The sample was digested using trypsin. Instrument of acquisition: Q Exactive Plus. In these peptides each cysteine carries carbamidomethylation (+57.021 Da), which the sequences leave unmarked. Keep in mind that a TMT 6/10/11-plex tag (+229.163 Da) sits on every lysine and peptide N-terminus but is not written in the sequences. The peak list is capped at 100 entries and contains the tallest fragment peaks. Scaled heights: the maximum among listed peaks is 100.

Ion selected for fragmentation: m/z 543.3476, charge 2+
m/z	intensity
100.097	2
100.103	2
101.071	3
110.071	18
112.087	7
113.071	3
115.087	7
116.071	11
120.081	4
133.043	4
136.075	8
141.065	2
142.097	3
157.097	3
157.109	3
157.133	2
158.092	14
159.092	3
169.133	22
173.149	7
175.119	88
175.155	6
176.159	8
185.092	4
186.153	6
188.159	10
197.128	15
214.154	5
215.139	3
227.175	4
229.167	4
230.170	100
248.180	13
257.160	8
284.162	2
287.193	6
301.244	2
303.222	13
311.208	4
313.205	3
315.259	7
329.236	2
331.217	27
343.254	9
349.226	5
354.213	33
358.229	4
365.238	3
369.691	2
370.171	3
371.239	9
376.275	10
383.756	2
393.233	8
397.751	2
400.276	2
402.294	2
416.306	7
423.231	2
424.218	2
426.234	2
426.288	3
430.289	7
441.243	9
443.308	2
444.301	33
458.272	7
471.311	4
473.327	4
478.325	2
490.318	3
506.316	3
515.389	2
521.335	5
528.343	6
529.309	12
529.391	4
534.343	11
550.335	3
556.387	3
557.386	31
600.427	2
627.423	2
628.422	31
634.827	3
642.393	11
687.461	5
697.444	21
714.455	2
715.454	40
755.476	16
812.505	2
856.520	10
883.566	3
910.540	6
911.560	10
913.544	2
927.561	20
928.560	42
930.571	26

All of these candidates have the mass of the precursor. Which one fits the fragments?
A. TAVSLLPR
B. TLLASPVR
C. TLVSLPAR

B, namely TLLASPVR.

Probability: 99%
Labelled peaks: Imm-R-NH3 at 112.087; int. SP-CO at 157.097; y1-H2O at 157.109; y1-NH3 at 158.092; int. PV-CO at 169.133; y1 at 175.119; int. SP at 185.092; int. PV at 197.128; int. LL at 227.175; tag ion at 230.170; y2-NH3 at 257.160; int. SPV at 284.162; a1 at 303.222; b1 at 331.217; y3-NH3 at 354.213; y3 at 371.239; a2 at 416.306; b2-H2O at 426.288; y4-NH3 at 441.243; b2 at 444.301; y4 at 458.272; y5 at 529.309; a3 at 529.391; precursor-H2O²⁺ at 534.343; b3 at 557.386; a4 at 600.427; b4 at 628.422; y6 at 642.393; a5 at 687.461; b5-H2O at 697.444; b5 at 715.454; y7 at 755.476; b6 at 812.505